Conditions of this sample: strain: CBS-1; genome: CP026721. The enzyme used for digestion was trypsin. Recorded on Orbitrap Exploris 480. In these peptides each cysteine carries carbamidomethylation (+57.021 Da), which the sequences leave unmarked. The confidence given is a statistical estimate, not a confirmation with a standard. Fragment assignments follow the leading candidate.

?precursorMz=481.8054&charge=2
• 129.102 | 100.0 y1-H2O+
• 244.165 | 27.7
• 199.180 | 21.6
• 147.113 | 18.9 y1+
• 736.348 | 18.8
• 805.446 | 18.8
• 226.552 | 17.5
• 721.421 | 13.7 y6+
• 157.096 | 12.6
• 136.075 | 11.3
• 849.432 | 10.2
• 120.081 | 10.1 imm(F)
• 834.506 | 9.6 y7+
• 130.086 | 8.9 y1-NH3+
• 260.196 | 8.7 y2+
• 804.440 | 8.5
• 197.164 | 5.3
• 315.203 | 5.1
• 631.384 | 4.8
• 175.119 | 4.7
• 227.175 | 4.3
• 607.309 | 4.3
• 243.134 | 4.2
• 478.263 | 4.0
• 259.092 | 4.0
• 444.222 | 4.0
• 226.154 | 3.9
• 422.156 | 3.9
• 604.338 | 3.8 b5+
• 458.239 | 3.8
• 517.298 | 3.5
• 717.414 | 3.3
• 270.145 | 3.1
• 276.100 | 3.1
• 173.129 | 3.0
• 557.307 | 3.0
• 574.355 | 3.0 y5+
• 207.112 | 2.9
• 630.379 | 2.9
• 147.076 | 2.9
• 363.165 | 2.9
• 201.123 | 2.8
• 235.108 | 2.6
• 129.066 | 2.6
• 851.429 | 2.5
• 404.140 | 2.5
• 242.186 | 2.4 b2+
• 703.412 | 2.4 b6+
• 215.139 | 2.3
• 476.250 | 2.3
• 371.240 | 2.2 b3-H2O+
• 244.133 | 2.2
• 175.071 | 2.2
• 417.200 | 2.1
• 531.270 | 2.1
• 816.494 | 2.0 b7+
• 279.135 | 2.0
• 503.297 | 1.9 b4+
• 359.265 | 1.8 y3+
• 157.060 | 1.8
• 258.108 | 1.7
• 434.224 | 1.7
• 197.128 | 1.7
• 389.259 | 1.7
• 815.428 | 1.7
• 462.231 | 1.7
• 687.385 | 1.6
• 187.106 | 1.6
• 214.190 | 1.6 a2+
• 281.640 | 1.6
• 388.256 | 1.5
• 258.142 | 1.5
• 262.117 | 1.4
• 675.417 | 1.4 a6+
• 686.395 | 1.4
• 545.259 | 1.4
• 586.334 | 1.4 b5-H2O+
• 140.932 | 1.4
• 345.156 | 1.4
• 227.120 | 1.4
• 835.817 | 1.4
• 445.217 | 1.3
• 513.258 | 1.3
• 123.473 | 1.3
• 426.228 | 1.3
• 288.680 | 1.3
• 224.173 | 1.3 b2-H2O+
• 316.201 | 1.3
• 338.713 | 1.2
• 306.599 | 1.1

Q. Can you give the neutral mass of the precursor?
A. 961.596 Da, which is the difference m/z − 1.00728 multiplied by 2.

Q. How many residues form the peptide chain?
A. The peptide has 8 residues.

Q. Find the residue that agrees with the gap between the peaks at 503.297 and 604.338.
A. The spacing comes out at 101.041. That corresponds to threonine (T), residue mass 101.048.

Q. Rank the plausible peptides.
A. KLFNTVLK
Reliability: confident, 99%
Another precursor seems to contribute: ILEEYAPK (2+, m/z 481.76): b2+ 227.18, y2+ 244.17, y3+ 315.20, y4+ 478.26, y5+ 607.31, y6+ 736.35, y7+ 849.43